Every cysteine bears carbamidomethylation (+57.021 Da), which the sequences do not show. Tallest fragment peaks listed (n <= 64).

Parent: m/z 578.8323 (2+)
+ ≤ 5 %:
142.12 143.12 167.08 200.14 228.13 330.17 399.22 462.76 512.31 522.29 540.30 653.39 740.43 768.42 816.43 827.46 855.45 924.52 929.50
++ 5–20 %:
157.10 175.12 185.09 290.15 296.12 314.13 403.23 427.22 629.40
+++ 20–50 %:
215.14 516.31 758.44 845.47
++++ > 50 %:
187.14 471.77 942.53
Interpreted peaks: 187.14 (a2+), 942.53 (y8+), 471.77 (y8++), 845.47 (y7+), 215.14 (b2+), 758.44 (y6+), 516.31 (y4+), 185.09 (int. PS), 629.40 (y5+), 403.23 (y3+), 175.12 (y1+), 314.13 (int. PSE), 427.22 (int. LPSE), 296.12 (int. PSE-H2O), 157.10 (int. PS-CO), 290.15 (y2+), 540.30 (int. PSELL), 167.08 (int. PS-H2O), 399.22 (b4+), 827.46 (y7-H2O+), 462.76 (y8-H2O++), 924.52 (y8-H2O+), 330.17 (int. SEL), 740.43 (y6-H2O+), 653.39 (int. PSELLL)
Proposed peptide: TLPSELLLDR (near certain)
Chemical formula: C51H89N13O17 | Calculated monoisotopic mass: 1155.6499 Da | Mass error: +0.1 ppm | Taxon: Homo sapiens | Neutral mass: 1155.650 Da | Order not shown by the fragments: T1-L2

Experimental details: Source species: Homo sapiens. MS2 fragmentation method: HCD.